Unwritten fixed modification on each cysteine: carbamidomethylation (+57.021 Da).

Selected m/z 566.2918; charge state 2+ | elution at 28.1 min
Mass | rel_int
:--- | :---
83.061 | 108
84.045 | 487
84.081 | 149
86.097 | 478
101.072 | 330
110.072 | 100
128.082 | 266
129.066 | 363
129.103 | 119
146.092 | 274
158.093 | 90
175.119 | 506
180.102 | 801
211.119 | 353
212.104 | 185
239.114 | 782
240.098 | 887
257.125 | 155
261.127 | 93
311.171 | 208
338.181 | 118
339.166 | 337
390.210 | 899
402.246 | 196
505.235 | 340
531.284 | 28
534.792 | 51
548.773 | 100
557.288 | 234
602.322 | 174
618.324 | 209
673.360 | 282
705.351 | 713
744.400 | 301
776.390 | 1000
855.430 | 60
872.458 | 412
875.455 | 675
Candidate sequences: {"QQVASLDSQR": "very strong"}
PTMs: none; Calculated monoisotopic mass: 1130.5680 Da; Share of listed intensity explained: 64%; Backbone bonds with an ion: 7 of 9; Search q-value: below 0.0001; Measured neutral mass: 1130.569 Da
Peak annotations: immonium Q-NH3 = 84.045 | immonium L/I = 86.097 | a(1) = 101.072 | y(1)-NH3 = 158.093 | y(1) = 175.119 | b(2)-H2O = 239.114 | b(2)-NH3 = 240.098 | b(2) = 257.125 | b(3)-H2O = 338.181 | b(3)-NH3 = 339.166 | y(3) = 390.210 | y(4) = 505.235 | p-H2O²⁺ = 557.288 | y(5) = 618.324 | y(6) = 705.351 | y(7) = 776.390 | y(8) = 875.455
Likely interfering peptide: LM(ox)QAAAEGAVR/2 at m/z 566.79, with b(2) = 261.127 | y(4) = 402.246 | y(6) = 602.322 | y(7) = 673.360 | y(8) = 744.400 | y(9) = 872.458

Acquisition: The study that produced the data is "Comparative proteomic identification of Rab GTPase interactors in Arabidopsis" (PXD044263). Sample origin: Arabidopsis thaliana. Conditions of this sample: strain: Col-0; material: roots; treatment: naphthyl acetic acid; dose: 5 µM; time: 3 days after treatment (17 days growth); medium: 0.3x Murashige and Skoog, 1% sucrose, liquid; extract: anti-GFP co-immunoprecipitation of crosslinked microsomes. Proteins were digested with trypsin. Acquisition instrument: Q Exactive.